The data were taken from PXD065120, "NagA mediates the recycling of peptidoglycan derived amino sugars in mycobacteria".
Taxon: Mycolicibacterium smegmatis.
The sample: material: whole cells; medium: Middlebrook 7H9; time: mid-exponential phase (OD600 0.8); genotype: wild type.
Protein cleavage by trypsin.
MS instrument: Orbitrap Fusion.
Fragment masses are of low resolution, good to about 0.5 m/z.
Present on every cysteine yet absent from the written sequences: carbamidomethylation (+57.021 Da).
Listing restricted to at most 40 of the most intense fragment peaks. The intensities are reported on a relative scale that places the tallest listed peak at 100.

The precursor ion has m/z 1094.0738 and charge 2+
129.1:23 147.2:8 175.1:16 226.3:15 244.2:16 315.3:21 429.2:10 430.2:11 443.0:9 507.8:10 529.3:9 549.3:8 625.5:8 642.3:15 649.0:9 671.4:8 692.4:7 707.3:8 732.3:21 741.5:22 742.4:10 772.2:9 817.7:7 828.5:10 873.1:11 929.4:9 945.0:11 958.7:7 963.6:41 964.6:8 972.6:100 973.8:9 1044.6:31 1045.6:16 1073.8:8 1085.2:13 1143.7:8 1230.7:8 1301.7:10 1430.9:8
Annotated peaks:
* 129.1 = y1-H2O
* 147.2 = y1
* 244.2 = y2
* 315.3 = y3 or b3
* 430.2 = b4
* 529.3 = b5
* 625.5 = b6-NH3
* 642.3 = b6
* 671.4 = y12-H2O++
* 741.5 = b7
* 742.4 = b7 isotope
* 828.5 = b8
* 873.1 = b16++
* 963.6 = b18-H2O++
* 972.6 = b18++
* 1044.6 = b10
* 1045.6 = b10 isotope
* 1085.2 = precursor-H2O++
* 1143.7 = y10
* 1230.7 = b11
* 1301.7 = b12
* 1430.9 = b13
Top hit: ARSDVLVSTDWAESNLKAPK
Certainty: near certain
Chemical formula: C95H155N27O32
Precursor mass error: -0.0 ppm
Intensity explained: 69%
Backbone bonds with an ion: 12 of 19
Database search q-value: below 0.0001
From protein: Putative thiosulfate sulfurtransferase (MSMEG_5789, A0R4C9)
Position in protein: 2-21
Organism: Mycolicibacterium smegmatis
Observed mass: 2186.133 Da